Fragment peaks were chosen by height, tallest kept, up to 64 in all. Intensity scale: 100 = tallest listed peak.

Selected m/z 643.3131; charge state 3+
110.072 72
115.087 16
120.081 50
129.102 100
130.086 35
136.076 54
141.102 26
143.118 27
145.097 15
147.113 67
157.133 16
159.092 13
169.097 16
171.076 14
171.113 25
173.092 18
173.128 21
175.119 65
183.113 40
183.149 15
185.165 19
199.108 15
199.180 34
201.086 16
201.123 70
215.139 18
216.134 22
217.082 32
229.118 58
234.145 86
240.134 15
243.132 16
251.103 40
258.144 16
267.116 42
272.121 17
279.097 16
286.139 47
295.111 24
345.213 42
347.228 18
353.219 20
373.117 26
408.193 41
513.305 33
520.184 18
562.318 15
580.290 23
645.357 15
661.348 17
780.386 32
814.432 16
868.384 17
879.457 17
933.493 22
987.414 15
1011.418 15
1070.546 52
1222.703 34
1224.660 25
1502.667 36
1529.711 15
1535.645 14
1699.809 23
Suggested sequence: IDGLEDSQHEIENTISK
Certainty: confident
PTMs: none
Chemical formula: C80H130N22O33
Precursor mass error: +0.2 ppm
Bonds covered: 9 of 16
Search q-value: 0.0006
Peak annotations: immonium H 110.072 | y1-H2O 129.102 | y1-NH3 130.086 | y1 147.113 | a2 201.123 | y2-H2O 216.134 | b2 229.118 | y2 234.145 | a3 258.144 | b3 286.139 | y3 347.228 | y5 562.318 | y8 933.493 | y9 1070.546 | y13 1529.711 | y15 1699.809

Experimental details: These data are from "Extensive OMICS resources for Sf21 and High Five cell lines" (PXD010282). The study covers Spodoptera frugiperda and Trichoplusia ni. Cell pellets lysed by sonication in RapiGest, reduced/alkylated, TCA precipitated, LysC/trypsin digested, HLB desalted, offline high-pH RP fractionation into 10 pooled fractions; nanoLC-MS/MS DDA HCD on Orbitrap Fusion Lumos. Recorded for this sample: strain: Sf21; material: cells; extract: tryptic peptides, high pH reversed-phase prefractionated; method: MaxQuant Andromeda peak list, HCD FTMS. Proteins were cut into peptides with trypsin. Note that fragments of known charge are reported as if singly charged.